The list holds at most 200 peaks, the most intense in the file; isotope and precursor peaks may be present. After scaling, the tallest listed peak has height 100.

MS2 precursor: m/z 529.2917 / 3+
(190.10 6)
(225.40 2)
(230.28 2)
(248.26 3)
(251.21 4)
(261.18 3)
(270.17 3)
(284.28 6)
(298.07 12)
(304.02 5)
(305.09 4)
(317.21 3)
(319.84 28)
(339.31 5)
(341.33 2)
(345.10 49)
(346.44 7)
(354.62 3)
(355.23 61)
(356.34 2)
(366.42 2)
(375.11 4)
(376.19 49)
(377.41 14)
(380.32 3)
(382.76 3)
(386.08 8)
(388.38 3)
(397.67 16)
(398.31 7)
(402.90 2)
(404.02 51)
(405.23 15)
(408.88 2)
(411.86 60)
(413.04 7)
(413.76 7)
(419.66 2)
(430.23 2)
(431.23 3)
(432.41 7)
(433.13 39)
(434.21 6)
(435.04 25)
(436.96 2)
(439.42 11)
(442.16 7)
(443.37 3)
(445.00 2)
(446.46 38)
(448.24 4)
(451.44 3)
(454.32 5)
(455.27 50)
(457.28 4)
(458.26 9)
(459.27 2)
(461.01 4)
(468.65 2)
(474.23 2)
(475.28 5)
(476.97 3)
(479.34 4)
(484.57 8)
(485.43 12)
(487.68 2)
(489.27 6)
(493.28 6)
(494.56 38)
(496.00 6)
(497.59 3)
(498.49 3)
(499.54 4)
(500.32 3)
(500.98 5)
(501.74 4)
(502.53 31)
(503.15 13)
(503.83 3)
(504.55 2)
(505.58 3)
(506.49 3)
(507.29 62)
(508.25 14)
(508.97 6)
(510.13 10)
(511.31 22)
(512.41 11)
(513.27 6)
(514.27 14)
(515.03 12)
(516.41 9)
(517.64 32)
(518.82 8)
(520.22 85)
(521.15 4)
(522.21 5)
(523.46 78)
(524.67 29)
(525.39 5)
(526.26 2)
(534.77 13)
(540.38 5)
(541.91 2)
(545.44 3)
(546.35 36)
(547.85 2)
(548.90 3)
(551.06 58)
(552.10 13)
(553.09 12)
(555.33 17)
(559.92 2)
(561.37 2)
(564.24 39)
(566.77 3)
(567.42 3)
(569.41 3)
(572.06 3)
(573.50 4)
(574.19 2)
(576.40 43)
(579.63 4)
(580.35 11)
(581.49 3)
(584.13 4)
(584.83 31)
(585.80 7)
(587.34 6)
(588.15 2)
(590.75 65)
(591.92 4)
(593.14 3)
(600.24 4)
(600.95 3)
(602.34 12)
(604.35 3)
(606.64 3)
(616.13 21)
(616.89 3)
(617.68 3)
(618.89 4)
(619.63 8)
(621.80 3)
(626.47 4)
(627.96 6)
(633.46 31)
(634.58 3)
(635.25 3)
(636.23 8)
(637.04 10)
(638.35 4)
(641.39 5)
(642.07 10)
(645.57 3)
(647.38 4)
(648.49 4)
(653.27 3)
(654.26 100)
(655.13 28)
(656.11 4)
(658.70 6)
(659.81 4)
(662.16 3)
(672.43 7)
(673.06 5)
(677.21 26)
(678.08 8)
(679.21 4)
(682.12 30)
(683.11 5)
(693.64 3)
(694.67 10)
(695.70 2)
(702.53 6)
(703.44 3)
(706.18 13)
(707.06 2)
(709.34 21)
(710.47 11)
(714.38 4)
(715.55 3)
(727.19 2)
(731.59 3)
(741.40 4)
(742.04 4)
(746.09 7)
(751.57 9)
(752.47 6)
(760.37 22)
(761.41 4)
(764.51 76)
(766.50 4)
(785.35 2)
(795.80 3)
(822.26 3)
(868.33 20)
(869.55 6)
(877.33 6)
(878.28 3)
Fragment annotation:
435.04: y3
564.24: y4
677.21: y5
764.51: y6
439.42: y7++
510.13: y9++
638.35: b4
319.84: b4++
709.34: b5
355.23: b5++
411.86: b6++
455.27: b7++
576.40: b9++
642.07: b10++
523.46: precursor-H2O+++
678.08: y5 13C
710.47: b5 13C
What it could be: {"[TMT6plex]-HSLAAISLEMER": 0.99}
Modified residues: a TMT 6/10/11-plex tag on the N-terminus
Formula: C65[13C]4H117N18[15N]O21S
Calculated monoisotopic mass: 1584.8497 Da
Error: +2.3 ppm
Explained intensity: 24%
Bond coverage: 8 of 11
From protein: Rootletin (Crocc, Q8CJ40)
Residues: 1084-1095
Residues whose order the peaks leave open: H1-L3, E11-R12

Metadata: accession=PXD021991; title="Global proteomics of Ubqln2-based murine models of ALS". Organisms in this study: Homo sapiens and Mus musculus. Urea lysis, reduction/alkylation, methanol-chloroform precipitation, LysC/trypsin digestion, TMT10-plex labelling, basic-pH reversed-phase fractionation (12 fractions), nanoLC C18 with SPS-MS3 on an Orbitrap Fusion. Sample conditions: material: hippocampus; tmt channels: Ubqln2 knockout and wild type littermates mixed; method: TMT10-plex SPS-MS3, Orbitrap Fusion; fraction: 7. The protein sample was treated with trypsin for digestion. Fragmentation method: CID. Fragment m/z values are accurate only to about 0.5.